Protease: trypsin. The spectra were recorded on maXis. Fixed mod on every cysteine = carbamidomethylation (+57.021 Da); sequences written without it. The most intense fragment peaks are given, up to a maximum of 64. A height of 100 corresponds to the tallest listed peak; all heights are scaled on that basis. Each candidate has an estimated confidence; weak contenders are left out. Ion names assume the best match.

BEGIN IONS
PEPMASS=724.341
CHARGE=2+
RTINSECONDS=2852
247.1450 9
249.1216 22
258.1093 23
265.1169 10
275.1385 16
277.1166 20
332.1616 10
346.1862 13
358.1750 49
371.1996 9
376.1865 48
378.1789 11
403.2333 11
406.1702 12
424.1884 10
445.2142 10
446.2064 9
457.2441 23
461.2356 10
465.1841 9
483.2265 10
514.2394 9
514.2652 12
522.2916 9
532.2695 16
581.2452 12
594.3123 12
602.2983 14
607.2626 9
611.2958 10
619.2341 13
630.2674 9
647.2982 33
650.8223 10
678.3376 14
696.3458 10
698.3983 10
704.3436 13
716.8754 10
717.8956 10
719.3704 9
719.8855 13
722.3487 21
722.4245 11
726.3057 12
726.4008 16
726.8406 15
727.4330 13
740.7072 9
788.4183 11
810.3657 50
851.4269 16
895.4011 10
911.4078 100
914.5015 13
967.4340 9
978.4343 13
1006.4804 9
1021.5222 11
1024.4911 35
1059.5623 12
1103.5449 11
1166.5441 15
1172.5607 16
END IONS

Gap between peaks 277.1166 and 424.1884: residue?
The separation is 147.0718, consistent with phenylalanine (F) at residue mass 147.0684.

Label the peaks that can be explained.
- 249.1216: a2
- 277.1166: b2
- 406.1702: b3-H2O
- 424.1884: b3
- 461.2356: y4
- 514.2652: y5-H2O
- 532.2695: y5
- 630.2674: y6-NH3
- 647.2982: y6
- 650.8223: y11-H2O++
- 810.3657: y7
- 911.4078: y8
- 1006.4804: y9-H2O
- 1024.4911: y9

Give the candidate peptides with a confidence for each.
EFFLTYDANAEK (very strong, 99%)